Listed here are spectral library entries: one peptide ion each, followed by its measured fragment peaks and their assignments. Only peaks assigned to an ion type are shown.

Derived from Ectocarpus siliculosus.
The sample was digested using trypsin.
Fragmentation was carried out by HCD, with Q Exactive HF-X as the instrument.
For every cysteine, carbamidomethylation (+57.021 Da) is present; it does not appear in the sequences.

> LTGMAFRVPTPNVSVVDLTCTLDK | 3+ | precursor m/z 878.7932
187.11  12 <internal VS>
187.14  39 <a2>
197.13  17 <b2-18>
212.10  43 <internal PN>
214.12  12 <internal NV>
215.14  34 <b2>
244.17  21 <a3>
254.15  28 <b3-18>
272.16  13 <b3>
296.16  32 <internal PTP>
311.17  20 <internal PNV>
636.30  26 <y5>
643.34  13 <b12^2+>
692.87  15 <b13^2+>
727.39  21 <b14-18^2+>
737.35  37 <y6>
777.42  20 <b7>
850.43  35 <y7>
858.47  31 <b8-18>
870.93  15 <y16-18^2+>
876.48  35 <b8>
965.46  82 <y8>
1064.53  100 <y9>
1074.57  66 <b10>
1081.07  14 <y19^2+>
1107.59  11 <y20-18^2+>
1116.59  22 <y20^2+>
1163.61  38 <y10>
1210.63  37 <y22^2+>
1250.63  63 <y11>
1285.67  16 <b12>
Confidence: 99%

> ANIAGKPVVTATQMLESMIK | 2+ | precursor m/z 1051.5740
147.11  6 <y1>
169.06  5 <b2-17>
169.13  3 <internal PV-28>
186.09  50 <b2>
186.12  20 <internal GK>
197.13  4 <internal PV>
228.13  6 <internal NI>
257.16  23 <internal AGK>
260.20  7 <y2>
271.18  11 <a3>
296.20  4 <internal PVV>
299.17  71 <b3>
342.21  6 <a4>
353.18  4 <b4-17>
356.19  5 <internal NIAG>
370.21  29 <b4>
391.24  3 <y3>
399.23  10 <a5>
410.20  10 <b5-17>
427.23  19 <b5>
478.27  12 <y4>
555.33  10 <b6>
607.31  7 <y5>
626.36  6 <b13^2+>
652.38  3 <b7>
691.88  6 <b14^2+>
720.40  5 <y6>
751.45  4 <b8>
838.46  6 <y15^2+>
850.52  7 <b9>
902.49  4 <y17^2+>
979.49  4 <y8>
1080.54  7 <y9>
1151.58  6 <y10>
1251.71  3 <b13>
1252.63  16 <y11>
1351.69  9 <y12>
1450.76  3 <y13>
1529.81  4 <y14-18>
1530.81  4 <y14-17>
1547.82  100 <y14>
1732.93  7 <y16>
Confidence: 99%

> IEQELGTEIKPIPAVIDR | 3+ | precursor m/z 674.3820
175.12  50 <y1>
215.14  64 <a2>
243.13  39 <b2>
288.12  12 <internal GTE>
335.70  11 <y6^2+>
371.19  19 <b3>
401.21  13 <internal ELGT>
500.24  10 <b4>
670.39  65 <y6>
704.91  27 <y13^2+>
825.98  23 <y15^2+>
880.53  100 <y8>
890.01  27 <y16^2+>
954.53  20 <y17^2+>
1008.63  19 <y9>
Confidence: 99%

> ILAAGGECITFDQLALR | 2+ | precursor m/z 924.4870
175.12  49 <y1>
185.13  13 <internal LA>
199.18  62 <a2>
227.18  83 <b2>
244.09  10 <internal DQ>
256.17  14 <internal LAA>
288.20  14 <y2>
298.21  65 <b3>
313.19  13 <internal QLA>
315.13  10 <internal AGGE>
359.24  24 <y3>
600.38  36 <y5>
612.34  13 <b7>
715.41  26 <y6>
862.48  34 <y7>
963.53  100 <y8>
1076.61  38 <y9>
1236.64  54 <y10>
1365.68  16 <y11>
1422.70  35 <y12>
1479.73  69 <y13>
1550.76  29 <y14>
1621.80  31 <y15>
Confidence: 99%